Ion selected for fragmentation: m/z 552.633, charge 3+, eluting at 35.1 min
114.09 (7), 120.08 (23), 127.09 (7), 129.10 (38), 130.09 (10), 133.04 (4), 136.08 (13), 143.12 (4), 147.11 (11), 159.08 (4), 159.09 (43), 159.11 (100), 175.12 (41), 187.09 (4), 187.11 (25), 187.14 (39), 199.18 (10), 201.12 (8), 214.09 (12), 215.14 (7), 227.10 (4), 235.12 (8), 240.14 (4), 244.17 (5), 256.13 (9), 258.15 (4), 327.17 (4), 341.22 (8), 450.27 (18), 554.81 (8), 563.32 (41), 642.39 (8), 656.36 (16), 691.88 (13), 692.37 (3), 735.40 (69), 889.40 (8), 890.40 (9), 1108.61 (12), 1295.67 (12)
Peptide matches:
1) SVSAWPETRPEIKR - near certain, 99%
Modified residues: none
Molecular formula: C73H118N22O22
Intensity explained: 63%
Backbone bonds with an ion: 7 of 13
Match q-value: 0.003
Source protein: Peptidase M20 dimerisation domain-containing protein (DPMN_000796, A0A9D4RS62)
Species: Dreissena polymorpha
Measured neutral mass: 1654.877 Da
Residues the ladder does not order: S1-V2, P6-E7, T8-R9, P10-K13
Ions assigned:
114.09 7 n/a
120.08 23 n/a
127.09 7 n/a
129.10 38 n/a
130.09 10 n/a
133.04 4 n/a
136.08 13 n/a
143.12 4 n/a
147.11 11 n/a
159.08 4 int. SA
159.09 43 W immonium
159.11 100 a(2)
175.12 41 y(1)
187.09 4 n/a
187.11 25 b(2)
187.14 39 n/a
199.18 10 n/a
201.12 8 n/a
214.09 12 n/a
215.14 7 n/a
227.10 4 int. PE
235.12 8 n/a
240.14 4 int. VSA-H2O
244.17 5 n/a
256.13 9 b(3)-H2O
258.15 4 int. VSA
327.17 4 b(4)-H2O
341.22 8 n/a
450.27 18 y(7)^2
554.81 8 y(9)-NH3^2
563.32 41 y(9)^2
642.39 8 y(5)
656.36 16 y(10)^2
691.88 13 y(11)^2
692.37 3 n/a
735.40 69 y(12)^2
889.40 8 n/a
890.40 9 n/a
1108.61 12 y(9)-NH3
1295.67 12 n/a

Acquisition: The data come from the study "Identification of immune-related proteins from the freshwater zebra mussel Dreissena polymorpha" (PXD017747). Sample origin: Dreissena polymorpha. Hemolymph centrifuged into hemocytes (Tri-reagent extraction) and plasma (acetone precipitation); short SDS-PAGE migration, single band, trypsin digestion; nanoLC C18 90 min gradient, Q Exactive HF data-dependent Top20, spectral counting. The peptides result from digestion with trypsin. Spectrometer: Q Exactive HF.